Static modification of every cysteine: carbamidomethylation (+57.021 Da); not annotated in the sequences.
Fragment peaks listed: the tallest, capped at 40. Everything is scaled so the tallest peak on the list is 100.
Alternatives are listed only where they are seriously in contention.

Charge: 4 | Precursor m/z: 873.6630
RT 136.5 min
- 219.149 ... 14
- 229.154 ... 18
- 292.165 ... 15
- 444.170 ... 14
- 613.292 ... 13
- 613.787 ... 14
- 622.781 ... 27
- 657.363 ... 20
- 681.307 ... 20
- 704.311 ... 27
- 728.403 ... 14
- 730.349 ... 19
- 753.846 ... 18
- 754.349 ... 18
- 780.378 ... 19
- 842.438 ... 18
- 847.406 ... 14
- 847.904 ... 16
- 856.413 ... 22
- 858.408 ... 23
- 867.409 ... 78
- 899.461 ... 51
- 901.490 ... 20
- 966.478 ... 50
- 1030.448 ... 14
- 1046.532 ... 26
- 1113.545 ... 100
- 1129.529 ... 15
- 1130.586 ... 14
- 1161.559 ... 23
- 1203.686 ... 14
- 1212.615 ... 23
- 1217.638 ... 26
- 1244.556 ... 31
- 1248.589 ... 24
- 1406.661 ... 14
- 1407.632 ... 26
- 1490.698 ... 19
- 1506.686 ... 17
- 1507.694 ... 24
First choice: YKN[Deamidated]GKEEIFDISANTLCTGTSDFGNASFYLK
Reliability: medium
Peak annotations: {"y8": 899.461, "y9": 1046.532, "y11": 1248.589, "y14": 1507.694, "y10": 1161.559, "b15++": 856.413, "y5": 657.363, "y14-NH3": 1490.698, "y14++": 754.349, "y7": 842.438, "b15-NH3++": 847.904, "b2": 292.165, "y6": 728.403, "y13": 1406.661, "b15-H2O++": 847.406, "b10++": 613.292}

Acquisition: The sample material stems from Aquifex aeolicus. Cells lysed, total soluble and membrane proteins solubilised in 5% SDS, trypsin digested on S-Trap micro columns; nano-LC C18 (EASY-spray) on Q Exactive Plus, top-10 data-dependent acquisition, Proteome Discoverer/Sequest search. Cleavage enzyme: trypsin. The fragments were produced by HCD.